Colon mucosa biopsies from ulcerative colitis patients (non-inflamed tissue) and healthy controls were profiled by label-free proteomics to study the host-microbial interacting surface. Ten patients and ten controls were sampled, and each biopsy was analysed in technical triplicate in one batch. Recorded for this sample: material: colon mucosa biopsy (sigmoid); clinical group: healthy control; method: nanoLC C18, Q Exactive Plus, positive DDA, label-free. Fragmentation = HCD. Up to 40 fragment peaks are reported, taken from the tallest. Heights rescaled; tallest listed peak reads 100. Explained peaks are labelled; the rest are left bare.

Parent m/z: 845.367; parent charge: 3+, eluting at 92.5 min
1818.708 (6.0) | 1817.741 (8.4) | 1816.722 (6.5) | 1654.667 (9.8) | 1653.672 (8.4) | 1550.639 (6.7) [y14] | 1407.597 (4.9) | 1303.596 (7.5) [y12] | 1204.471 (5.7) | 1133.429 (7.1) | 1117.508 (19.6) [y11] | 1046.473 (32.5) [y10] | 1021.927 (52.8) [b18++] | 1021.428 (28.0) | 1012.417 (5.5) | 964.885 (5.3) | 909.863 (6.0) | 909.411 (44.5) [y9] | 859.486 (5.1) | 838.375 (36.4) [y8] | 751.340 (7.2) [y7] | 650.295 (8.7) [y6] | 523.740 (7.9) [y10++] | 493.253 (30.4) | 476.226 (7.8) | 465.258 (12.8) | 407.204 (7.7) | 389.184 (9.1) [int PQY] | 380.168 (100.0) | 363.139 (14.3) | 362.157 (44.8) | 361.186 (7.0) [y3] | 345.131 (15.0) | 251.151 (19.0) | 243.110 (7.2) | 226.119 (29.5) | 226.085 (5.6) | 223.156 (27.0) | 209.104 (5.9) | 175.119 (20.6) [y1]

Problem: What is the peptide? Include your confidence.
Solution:
  QHIPQYC[Carbamidomethyl]GSC[Carbamidomethyl]WAHASTSAMADR (prob. 99%)

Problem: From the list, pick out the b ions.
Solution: b18.